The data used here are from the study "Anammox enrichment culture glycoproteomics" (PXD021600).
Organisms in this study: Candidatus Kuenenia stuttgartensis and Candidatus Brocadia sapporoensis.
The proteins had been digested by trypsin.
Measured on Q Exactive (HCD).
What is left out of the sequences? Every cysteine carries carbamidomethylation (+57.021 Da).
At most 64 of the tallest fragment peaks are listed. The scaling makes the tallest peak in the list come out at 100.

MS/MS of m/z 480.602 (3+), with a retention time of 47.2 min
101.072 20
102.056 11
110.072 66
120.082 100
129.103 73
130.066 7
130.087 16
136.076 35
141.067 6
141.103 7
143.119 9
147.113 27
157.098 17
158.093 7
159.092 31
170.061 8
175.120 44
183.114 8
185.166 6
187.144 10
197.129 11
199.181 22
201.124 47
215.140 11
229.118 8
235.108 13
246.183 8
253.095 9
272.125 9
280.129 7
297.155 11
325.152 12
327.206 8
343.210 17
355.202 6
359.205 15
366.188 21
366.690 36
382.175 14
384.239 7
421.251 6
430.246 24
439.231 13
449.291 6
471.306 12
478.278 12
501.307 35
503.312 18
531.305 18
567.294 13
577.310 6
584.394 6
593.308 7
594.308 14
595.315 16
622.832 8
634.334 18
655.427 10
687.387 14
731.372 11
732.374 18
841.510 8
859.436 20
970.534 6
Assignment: DLQLEGEAIKPAR
Reliability: 0.90
PTMs: none
Cleavages seen: 8 of 12
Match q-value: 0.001
From protein: CRISPR-associated protein (KsCSTR_23040, Q1Q3J1)
Organism: Kuenenia stuttgartiensis
Observed mass: 1438.784 Da
Residues the ladder does not order: D1-L2, Q3-L4, G6-E7, P11-A12
What each peak is:
101.072 20 Q immonium
102.056 11 E immonium
110.072 66 ?
120.082 100 ?
129.103 73 ?
130.066 7 ?
130.087 16 ?
136.076 35 ?
141.067 6 ?
141.103 7 ?
143.119 9 ?
147.113 27 ?
157.098 17 ?
158.093 7 y1-NH3
159.092 31 ?
170.061 8 ?
175.120 44 y1
183.114 8 ?
185.166 6 ?
187.144 10 ?
197.129 11 ?
199.181 22 ?
201.124 47 a2
215.140 11 ?
229.118 8 b2
235.108 13 ?
246.183 8 ?
253.095 9 ?
272.125 9 ?
280.129 7 ?
297.155 11 ?
325.152 12 ?
327.206 8 ?
343.210 17 y3
355.202 6 ?
359.205 15 ?
366.188 21 ?
366.690 36 ?
382.175 14 ?
384.239 7 ?
421.251 6 y8²⁺
430.246 24 ?
439.231 13 ?
449.291 6 ?
471.306 12 y4
478.278 12 ?
501.307 35 ?
503.312 18 ?
531.305 18 ?
567.294 13 ?
577.310 6 ?
584.394 6 y5
593.308 7 ?
594.308 14 ?
595.315 16 ?
622.832 8 ?
634.334 18 ?
655.427 10 y6
687.387 14 ?
731.372 11 ?
732.374 18 ?
841.510 8 ?
859.436 20 ?
970.534 6 y9
Probably mixed in: VGDWPSGIK, charge 2, m/z 479.76; its peaks: 147.113 -> y1; 157.098 -> b2; 272.125 -> b3; 501.307 -> y5; 687.387 -> y6; 859.436 -> y8